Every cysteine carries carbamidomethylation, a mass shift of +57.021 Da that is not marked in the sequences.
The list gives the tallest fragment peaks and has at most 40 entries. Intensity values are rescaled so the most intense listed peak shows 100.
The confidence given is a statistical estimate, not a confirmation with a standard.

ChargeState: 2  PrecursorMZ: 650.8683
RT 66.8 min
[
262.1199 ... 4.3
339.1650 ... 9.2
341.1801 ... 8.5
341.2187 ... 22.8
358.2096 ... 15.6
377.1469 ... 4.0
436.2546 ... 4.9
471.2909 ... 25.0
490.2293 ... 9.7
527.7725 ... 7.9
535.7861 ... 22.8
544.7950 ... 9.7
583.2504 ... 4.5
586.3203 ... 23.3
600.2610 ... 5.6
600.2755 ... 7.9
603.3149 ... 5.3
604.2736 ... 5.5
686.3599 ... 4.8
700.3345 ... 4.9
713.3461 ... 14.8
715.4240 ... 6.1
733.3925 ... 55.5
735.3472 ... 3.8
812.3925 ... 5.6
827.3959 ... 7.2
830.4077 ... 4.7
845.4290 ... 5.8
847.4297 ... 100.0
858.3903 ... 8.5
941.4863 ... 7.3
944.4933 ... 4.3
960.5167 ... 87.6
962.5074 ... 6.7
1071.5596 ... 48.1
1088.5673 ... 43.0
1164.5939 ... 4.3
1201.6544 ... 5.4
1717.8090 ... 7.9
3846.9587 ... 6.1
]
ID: VLQLNFDINPK (confidence 0.99)
PTMs: none
Theoretical neutral mass: 1299.7187 Da
Precursor mass error: +2.6 ppm
Share of listed intensity explained: 78%
Cleavages seen: 8 of 10
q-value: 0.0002
Precursor neutral mass: 1299.722 Da
Annotated peaks: y7 = 847.4297, y8 = 960.5167, y6 = 733.3925, y9-NH3 = 1071.5596, y9 = 1088.5673, y4 = 471.2909, y5 = 586.3203, b3 = 341.2187, y9-H2O^2 = 535.7861, y3 = 358.2096, y9^2 = 544.7950, int. LNFD = 490.2293, y3-NH3 = 341.1801, b6 = 715.4240, y10 = 1201.6544, y7-NH3 = 830.4077, int. NF = 262.1199, int. NFD = 377.1469

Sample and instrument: The biological source of the sample is Adineta vaga. Experimental condition: material: whole animal soluble protein extract. The digesting enzyme was trypsin. Instrument used: timsTOF Pro.